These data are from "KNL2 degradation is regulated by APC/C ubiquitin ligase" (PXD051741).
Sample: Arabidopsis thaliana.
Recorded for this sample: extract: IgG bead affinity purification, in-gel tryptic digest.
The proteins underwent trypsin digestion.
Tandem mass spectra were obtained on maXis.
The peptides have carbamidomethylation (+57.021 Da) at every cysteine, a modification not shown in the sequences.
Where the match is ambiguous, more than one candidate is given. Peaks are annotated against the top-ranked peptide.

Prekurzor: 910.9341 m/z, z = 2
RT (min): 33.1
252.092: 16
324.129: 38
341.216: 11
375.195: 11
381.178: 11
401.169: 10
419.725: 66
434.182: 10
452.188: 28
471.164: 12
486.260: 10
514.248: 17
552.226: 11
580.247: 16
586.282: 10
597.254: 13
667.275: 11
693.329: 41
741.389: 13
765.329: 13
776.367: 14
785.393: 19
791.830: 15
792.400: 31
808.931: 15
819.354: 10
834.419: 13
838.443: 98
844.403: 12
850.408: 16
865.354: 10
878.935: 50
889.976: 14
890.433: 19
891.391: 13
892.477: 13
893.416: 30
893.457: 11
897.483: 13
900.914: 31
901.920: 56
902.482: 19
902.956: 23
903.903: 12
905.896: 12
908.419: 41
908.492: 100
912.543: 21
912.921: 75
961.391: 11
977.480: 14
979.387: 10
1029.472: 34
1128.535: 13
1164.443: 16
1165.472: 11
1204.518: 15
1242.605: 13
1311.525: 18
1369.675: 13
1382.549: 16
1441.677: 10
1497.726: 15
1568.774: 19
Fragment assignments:
381.178  y3 +M[+15.9949]SK
1029.472  y9
1128.535  y10 +V
1369.675  y12 +QI
1497.726  y13 +Q
1568.774  y14 +A
324.129  b3 +DHA
452.188  b4 +Q
580.247  b5 +Q
693.329  b6 +I
792.400  b7 +V
977.480  b9 +NA
434.182  b4-H2O
878.935  prec-CH4SO++
901.920  prec-H2O++
341.216  internal-QIV
Assignment: DHAQQIVNATTNFM[+15.9949]SK
Match confidence: 99%
Alternative assignments: none close
Chemical formula: C76H121N23O27S
Calculated mass: 1819.8523 Da
Precursor error: +0.7 ppm
Backbone bonds with an ion: 8 of 15
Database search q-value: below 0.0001
Neutral mass: 1819.854 Da